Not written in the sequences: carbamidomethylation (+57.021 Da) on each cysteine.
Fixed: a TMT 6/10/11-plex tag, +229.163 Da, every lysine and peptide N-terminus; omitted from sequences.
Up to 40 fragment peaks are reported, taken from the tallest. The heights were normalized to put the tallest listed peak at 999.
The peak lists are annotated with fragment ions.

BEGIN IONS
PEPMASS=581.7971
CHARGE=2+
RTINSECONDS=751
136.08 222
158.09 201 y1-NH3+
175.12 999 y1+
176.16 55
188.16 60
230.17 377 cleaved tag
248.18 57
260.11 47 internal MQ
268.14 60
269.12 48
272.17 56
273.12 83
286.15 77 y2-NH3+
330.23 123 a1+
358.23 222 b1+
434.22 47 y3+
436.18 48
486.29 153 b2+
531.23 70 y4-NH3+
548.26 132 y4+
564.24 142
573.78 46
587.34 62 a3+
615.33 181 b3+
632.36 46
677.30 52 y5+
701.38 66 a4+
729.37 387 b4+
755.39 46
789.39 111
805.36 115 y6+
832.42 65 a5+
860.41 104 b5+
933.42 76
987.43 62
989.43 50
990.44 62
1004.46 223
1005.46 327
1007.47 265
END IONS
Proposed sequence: QQENMQR
Confidence: 0.99
Lower-ranked matches: none close
Chemical formula: C43[13C]4H80N15[15N]O16S
Error: +2.8 ppm
Share of listed intensity explained: 62%
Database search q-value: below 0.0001
Protein: Eukaryotic translation initiation factor 3 subunit H (Eif3h, Q91WK2)
Location: 282-288
Species: Mus musculus
Neutral mass: 1161.580 Da
Residues whose order the peaks leave open: none

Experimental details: The material is from Mus musculus. Proteins were subjected to digestion with trypsin. Measured on Orbitrap Fusion Lumos.